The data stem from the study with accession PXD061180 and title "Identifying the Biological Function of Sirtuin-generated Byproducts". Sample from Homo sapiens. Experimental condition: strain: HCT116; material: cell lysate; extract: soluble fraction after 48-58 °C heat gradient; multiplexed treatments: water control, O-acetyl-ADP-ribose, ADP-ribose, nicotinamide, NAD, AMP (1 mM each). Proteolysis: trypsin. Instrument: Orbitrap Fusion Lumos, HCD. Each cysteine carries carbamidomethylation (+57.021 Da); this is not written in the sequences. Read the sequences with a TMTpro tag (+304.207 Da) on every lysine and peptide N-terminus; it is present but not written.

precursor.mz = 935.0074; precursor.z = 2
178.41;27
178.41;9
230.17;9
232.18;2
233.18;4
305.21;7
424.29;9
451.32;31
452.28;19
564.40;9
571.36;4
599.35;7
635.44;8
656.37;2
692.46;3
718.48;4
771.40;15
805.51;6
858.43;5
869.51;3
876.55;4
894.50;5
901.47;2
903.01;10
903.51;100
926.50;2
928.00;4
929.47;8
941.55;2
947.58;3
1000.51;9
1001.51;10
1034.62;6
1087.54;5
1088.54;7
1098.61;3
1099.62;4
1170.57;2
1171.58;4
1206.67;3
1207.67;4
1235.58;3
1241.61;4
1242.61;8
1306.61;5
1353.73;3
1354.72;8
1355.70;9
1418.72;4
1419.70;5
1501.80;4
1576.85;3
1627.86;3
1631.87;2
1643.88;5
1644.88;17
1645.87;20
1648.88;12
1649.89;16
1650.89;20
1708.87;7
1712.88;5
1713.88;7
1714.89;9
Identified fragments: 451.32 y1, 564.40 y2, 635.44 y3, 869.51 y5, 1098.61 y8, 452.28 b1, 599.35 b2, 656.37 b3, 771.40 b4, 858.43 b5, 929.47 b6, 1000.51 b7, 1087.54 b8, 718.48 y4-CH4SO, 805.51 y5-CH4SO, 876.55 y6-CH4SO, 947.58 y7-CH4SO, 1034.62 y8-CH4SO, 1206.67 y10-CH4SO, 1353.73 y11-CH4SO, 1170.57 b9-CH4SO, 1241.61 b10-CH4SO, 424.29 a1, 571.36 a2, 901.47 a6, 903.01 precursor-CH4SO(2+), 305.21 cleaved tag, 1001.51 b7 iso1, 1207.67 y10-CH4SO iso1
Assignment: FFGDSAASM[+15.9949]AIK (confidence 99%)
Modifications: oxidation on M9
Theoretical neutral mass: 1867.9999 Da
Precursor error: +0.2 ppm
Intensity explained: 37%
Backbone bonds with an ion: 11 of 11
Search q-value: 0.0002
From protein: Hypoxia up-regulated protein 1 (HYOU1, Q9Y4L1)
Measured neutral mass: 1868.000 Da
Residues whose order the peaks leave open: none